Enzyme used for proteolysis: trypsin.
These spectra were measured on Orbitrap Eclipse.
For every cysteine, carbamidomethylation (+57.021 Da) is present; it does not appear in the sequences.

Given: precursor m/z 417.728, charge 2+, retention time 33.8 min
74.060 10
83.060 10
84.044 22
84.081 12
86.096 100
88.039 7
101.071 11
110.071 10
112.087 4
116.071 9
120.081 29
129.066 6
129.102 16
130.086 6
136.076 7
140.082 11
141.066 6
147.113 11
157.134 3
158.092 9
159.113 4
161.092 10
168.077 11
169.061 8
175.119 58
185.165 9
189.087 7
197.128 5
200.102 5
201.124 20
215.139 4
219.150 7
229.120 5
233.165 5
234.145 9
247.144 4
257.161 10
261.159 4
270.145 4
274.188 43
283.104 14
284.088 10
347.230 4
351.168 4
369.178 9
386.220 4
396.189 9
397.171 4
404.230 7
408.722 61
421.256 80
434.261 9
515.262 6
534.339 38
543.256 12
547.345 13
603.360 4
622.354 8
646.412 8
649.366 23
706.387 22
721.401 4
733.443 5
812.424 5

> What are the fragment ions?
| m/z | ion |
|---|---|
| 175.12 | y1 |
| 274.19 | y2 |
| 421.26 | y3 |
| 534.34 | y4 |
| 649.37 | y5 |
| 706.39 | y6 |
| 257.16 | y2-NH3 |
| 404.23 | y3-NH3 |
| 168.08 | b2-H2O |
| 169.06 | b2-NH3 |
| 283.10 | b3-H2O |
| 284.09 | b3-NH3 |
| 396.19 | b4-H2O |
| 397.17 | b4-NH3 |
| 543.26 | b5-H2O |
| 101.07 | a1 |
| 158.09 | a2 |
| 408.72 | parent-H2O 2+ |
| 201.12 | int DL-CO |
| 219.15 | int FV-CO |
| 229.12 | int DL |
| 233.17 | int LF-CO |
| 247.14 | int FV |
| 261.16 | int LF |
| 84.04 | imm. Q-NH3 |
| 86.10 | imm. L/I |
| 88.04 | imm. D |
| 112.09 | imm. R-NH3 |
| 120.08 | imm. F |

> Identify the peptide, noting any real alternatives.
{"QGDLFVR": "99%"}
Further peaks fit a co-eluting peptide: TSVLSLSK, 2+, precursor 417.75. Ions: y1 147.11, b2 189.09, y2 234.15, y3 347.23, y4 434.26, y5 547.35, y6 646.41, y7 733.44